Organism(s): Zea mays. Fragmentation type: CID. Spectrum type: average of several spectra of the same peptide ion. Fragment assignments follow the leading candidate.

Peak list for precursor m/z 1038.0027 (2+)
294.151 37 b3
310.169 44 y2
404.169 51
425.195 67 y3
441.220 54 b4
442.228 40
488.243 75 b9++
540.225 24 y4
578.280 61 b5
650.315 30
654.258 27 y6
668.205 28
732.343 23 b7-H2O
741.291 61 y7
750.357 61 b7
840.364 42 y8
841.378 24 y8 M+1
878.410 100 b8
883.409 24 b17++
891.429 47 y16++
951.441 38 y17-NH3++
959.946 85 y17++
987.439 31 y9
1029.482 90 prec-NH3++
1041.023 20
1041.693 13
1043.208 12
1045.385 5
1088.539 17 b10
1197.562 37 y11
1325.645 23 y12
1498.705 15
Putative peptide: GVHFHATQPLFVSGGDDYK
Certainty: 0.99
Not ruled out: none close
Modified residues: none
Elemental formula: C95H135N25O28
Calculated monoisotopic mass: 2073.9908 Da
Matched intensity: 84%
Cleavages seen: 14 of 18